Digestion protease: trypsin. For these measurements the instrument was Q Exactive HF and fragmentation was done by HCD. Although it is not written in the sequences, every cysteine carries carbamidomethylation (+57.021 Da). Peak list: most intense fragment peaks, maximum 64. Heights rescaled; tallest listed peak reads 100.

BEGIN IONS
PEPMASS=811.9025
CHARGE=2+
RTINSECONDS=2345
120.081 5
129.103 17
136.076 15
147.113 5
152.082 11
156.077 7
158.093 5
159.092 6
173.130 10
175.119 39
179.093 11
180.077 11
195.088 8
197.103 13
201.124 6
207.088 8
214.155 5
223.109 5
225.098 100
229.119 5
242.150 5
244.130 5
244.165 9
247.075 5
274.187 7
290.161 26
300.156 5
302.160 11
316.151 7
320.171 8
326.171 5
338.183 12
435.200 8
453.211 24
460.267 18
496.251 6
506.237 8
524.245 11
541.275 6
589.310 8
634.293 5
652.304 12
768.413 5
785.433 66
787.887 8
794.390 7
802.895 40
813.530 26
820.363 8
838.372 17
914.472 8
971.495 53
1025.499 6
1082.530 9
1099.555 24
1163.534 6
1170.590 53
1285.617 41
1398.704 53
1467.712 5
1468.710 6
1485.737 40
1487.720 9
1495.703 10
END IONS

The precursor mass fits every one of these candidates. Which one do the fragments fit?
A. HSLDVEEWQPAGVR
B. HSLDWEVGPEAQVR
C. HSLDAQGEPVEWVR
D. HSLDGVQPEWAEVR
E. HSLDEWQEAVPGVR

HSLDAQGEPVEWVR, candidate C.

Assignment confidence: confident
Fragment matches:
225.098 → b2
785.433 → y6
971.495 → y8
1170.590 → y10
1398.704 → y12
1285.617 → y11
802.895 → prec-H2O 2+
1485.737 → y13
175.119 → y1
1099.555 → y9
453.211 → b4
460.267 → y3
838.372 → b8
197.103 → a2
652.304 → b6
338.183 → b3
524.245 → b5
173.130 → SL-CO internal
1082.530 → y9-NH3
435.200 → b4-H2O
207.088 → b2-H2O
320.171 → b3-H2O
914.472 → y7
589.310 → y4
506.237 → b5-H2O
820.363 → b8-H2O
274.187 → y2
316.151 → SLD internal
496.251 → a5
201.124 → SL internal
541.275 → y9-H2O 2+
159.092 → imm W
1468.710 → y13-NH3
1163.534 → b11
229.119 → LD internal
326.171 → EPV internal
158.093 → y1-NH3
634.293 → b6-H2O
1467.712 → y13-H2O
300.156 → LDA internal